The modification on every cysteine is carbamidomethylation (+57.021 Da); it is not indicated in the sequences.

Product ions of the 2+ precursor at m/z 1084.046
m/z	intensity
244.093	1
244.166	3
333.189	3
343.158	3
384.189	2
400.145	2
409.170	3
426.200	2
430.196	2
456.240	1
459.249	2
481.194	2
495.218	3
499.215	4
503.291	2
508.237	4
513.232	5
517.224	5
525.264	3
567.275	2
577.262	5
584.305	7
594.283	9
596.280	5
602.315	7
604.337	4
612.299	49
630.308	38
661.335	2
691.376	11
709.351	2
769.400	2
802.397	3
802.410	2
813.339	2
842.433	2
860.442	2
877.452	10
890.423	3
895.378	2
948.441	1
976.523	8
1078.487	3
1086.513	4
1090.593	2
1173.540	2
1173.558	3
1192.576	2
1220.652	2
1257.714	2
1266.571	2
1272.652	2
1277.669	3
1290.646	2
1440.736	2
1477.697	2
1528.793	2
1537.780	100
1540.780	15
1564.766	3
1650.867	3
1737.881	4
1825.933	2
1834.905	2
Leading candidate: GGEVSSIPYGMIVWSTGIGTR 99%
Modifications: none
Calculated monoisotopic mass: 2166.0779 Da
Intensity explained: 73%
Bonds covered: 15 of 20
Assigned peaks:
b3 244.09
y3 333.19
b4 343.16
b5 430.20
b6-H2O 499.22
y5 503.29
b6 517.22
y11-NH3 2+ 602.32
y6 604.34
b7-H2O 612.30
b7 630.31
int. PYGMIV 661.34
y7 691.38
b8-H2O 709.35
y14 2+ 769.40
y8-NH3 860.44
y8 877.45
b9 890.42
y9 976.52
b11 1078.49
b12-H2O 1173.56
y11 1220.65
b13-H2O 1272.65
y12 1277.67
b13 1290.65
y13 1440.74
y14 1537.78
y15 1650.87
y16 1737.88
b18 1834.91

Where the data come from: The sample was obtained from Arabidopsis thaliana. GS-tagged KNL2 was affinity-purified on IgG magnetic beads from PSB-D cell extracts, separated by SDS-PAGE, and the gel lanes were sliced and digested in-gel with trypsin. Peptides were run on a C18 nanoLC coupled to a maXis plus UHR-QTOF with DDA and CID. Recorded for this sample: extract: IgG bead affinity purification, in-gel tryptic digest. Enzyme: trypsin. Recorded on maXis.